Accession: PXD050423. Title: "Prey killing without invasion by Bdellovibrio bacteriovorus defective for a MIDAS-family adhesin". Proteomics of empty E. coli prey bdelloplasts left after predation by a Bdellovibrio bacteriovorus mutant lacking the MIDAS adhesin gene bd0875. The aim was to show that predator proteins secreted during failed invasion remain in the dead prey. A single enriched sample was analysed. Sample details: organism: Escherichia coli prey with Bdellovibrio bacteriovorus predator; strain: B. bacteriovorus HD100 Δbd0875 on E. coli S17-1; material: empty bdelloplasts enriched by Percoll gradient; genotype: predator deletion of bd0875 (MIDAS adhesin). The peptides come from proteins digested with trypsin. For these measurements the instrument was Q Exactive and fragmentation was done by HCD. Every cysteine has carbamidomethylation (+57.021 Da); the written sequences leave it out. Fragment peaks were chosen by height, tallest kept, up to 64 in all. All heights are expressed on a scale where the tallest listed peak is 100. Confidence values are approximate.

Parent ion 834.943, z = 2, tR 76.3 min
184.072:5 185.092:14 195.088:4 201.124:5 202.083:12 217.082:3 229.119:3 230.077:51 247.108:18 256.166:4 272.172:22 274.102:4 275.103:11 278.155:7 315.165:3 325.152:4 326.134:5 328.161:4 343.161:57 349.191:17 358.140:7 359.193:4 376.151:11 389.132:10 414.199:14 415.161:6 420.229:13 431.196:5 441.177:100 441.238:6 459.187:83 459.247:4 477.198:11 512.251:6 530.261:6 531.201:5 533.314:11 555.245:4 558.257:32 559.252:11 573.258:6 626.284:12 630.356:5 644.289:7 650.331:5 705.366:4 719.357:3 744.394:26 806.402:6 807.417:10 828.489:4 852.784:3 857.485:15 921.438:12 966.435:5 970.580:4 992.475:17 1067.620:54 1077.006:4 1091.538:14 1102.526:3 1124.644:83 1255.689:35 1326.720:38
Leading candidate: NDIAMGPLINAAALER (high, 99%)
Backbone bonds with an ion: 8 of 15
Explained peaks: 1124.644 = y11+; 343.161 = b3+; 1067.620 = y10+; 230.077 = b2+; 1326.720 = y13+; 1255.689 = y12+; 744.394 = y7+; 857.485 = y8+; 414.199 = b4+; 202.083 = a2+; 201.124 = int DI-CO; 326.134 = b3-NH3+; 431.196 = int DIAM; 630.356 = y6+; 256.166 = int AAL; 328.161 = int NAAA; 325.152 = b3-H2O+; 315.165 = a3+; 229.119 = int DI